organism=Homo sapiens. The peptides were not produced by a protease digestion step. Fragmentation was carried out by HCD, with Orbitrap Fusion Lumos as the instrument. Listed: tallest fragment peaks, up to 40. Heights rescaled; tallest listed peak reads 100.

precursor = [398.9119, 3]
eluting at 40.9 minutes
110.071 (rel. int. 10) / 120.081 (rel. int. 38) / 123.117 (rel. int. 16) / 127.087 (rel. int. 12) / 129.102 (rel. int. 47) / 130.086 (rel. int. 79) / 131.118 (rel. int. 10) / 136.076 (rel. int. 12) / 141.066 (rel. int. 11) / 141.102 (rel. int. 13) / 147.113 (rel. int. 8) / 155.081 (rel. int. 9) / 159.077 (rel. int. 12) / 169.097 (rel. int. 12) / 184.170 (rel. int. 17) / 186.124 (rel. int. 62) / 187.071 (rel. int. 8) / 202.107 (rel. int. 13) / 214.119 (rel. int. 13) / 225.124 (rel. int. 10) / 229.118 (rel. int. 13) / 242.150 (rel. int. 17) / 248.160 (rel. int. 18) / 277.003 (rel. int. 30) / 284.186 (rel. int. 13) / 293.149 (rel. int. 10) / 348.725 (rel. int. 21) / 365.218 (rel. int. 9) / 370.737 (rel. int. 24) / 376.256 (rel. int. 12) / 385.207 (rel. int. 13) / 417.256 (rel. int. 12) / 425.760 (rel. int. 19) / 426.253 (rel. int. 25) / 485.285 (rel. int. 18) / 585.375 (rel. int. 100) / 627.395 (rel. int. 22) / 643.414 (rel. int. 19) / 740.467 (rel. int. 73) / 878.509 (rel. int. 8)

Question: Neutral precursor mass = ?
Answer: Neutral mass: 1193.714 Da; formula: (m/z − 1.00728) × 3.

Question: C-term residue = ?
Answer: Lysine (K).

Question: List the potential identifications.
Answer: NVIQPGPIKTK
Estimated probability: 0.99

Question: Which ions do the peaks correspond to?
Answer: y(1)-H2O (129.102), y(1)-NH3 (130.086), y(1) (147.113), a(2) (186.124), b(2) (214.119), y(2) (248.160), int(PGPI) (365.218), y(7)++ (370.737), y(3) (376.256), y(8)-H2O++ (425.760), y(8)-NH3++ (426.253), y(6) (643.414), y(7) (740.467)